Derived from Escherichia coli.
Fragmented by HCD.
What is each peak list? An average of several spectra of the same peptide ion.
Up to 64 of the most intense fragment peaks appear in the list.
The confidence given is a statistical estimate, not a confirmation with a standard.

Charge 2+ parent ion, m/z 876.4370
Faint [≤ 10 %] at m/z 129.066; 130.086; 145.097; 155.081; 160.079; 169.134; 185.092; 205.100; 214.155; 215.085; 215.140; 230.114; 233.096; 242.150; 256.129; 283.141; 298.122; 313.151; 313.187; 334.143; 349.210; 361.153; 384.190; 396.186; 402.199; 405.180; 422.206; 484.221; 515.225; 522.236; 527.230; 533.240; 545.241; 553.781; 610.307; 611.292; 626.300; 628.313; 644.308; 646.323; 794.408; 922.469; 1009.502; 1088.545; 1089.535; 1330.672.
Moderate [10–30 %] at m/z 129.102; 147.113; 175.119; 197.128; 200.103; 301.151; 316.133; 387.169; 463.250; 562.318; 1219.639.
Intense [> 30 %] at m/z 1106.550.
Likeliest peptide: MTTAQLPSGATMVNTTK
ID confidence: 0.99
Runners-up: none
Formula: C72H126N20O26S2; Bonds covered: 12 of 16; From protein: Multidrug resistance protein MdtF (mdtF, P37637); Protein's organism: Escherichia coli
Annotated peaks: y11 (1106.550), b3-18 (316.133), internal-TAQ (301.151), y4 (463.250), internal-AQ (200.103), y12 (1219.639), b4-18 (387.169), y5 (562.318), y1-18 (129.102), y1 (147.113), internal-PSGATM (545.241), internal-PS (185.092), b2-18 (215.085), b5 (533.240), y11-17 (1089.535), y11-18 (1088.545), internal-PSGA (313.151), b2 (233.096), y1-17 (130.086), internal-TTAQ (402.199), y7 (794.408), y9 (922.469), b6 (646.323), internal-TAQ-18 (283.141), b4 (405.180), y10 (1009.502), b6-18 (628.313), internal-AQL (313.187), b3 (334.143), a2 (205.100), b5-18 (515.225), internal-GAT (230.114), y13-17 (1330.672), y11^2+ (553.781), internal-QL-28 (214.155), internal-QL (242.150), internal-GATM (361.153), internal-GA (129.066), y3 (349.210)